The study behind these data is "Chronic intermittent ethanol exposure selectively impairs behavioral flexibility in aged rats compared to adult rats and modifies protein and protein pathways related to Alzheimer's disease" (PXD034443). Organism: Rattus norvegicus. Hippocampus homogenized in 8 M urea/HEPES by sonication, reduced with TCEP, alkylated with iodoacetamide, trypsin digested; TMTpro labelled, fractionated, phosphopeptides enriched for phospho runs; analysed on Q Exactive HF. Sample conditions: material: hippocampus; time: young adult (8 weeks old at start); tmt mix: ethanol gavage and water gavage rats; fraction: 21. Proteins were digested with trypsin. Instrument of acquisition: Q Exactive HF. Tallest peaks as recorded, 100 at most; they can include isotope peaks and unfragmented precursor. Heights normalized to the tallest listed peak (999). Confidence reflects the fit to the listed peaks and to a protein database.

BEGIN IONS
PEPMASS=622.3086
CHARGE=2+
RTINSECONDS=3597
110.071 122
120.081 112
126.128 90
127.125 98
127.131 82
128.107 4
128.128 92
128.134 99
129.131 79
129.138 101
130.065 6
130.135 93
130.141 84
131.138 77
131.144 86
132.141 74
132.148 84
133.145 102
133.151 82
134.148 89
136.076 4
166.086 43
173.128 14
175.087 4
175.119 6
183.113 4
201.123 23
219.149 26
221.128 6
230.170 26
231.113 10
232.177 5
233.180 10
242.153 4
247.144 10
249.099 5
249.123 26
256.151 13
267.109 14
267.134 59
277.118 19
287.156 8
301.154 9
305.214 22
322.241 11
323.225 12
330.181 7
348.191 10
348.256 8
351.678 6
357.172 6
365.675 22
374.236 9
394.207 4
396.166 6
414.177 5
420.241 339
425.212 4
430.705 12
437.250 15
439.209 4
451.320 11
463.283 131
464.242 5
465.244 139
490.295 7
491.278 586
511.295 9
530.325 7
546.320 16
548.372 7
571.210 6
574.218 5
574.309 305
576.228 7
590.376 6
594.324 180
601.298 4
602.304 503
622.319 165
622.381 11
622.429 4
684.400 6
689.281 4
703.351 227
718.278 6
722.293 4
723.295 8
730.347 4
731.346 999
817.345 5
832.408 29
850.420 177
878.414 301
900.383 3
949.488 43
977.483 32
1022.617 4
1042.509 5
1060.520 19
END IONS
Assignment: (tmtpro)-C(cam)HEFVTF (confidence 0.99)
Modified residues: a TMTpro tag on the N-terminus and carbamidomethylation on C1 | Chemical formula: C51[13C]7H83N11[15N]2O15S | Calculated monoisotopic mass: 1242.6028 Da | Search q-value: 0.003 | Measured neutral mass: 1242.603 Da | Order not fixed by the main ion series: none
Explained peaks:
110.07 imm H
120.08 imm F
126.13 tag reporter
127.13 tag reporter
127.13 tag reporter
128.13 tag reporter
128.13 tag reporter
129.13 tag reporter
129.14 tag reporter
130.14 tag reporter
130.14 tag reporter
131.14 tag reporter
131.14 tag reporter
132.14 tag reporter
132.15 tag reporter
133.15 tag reporter
133.15 tag reporter
134.15 tag reporter
166.09 y(1)
173.13 VT-CO internal
183.11 VT-H2O internal
201.12 VT internal
219.15 FV-CO internal
247.14 FV internal
249.10 HE-H2O internal
249.12 y(2)-H2O
267.11 HE internal
267.13 y(2)
277.12 EF internal
305.21 whole tag
348.19 y(3)-H2O
396.17 HEF-H2O internal
414.18 HEF internal
430.71 b(4)-H2O^2+
437.25 a(1)
465.24 b(1)
574.31 a(2)
602.30 b(2)
703.35 a(3)
731.35 b(3)
850.42 a(4)
878.41 b(4)
949.49 a(5)
977.48 b(5)
1060.52 b(6)-H2O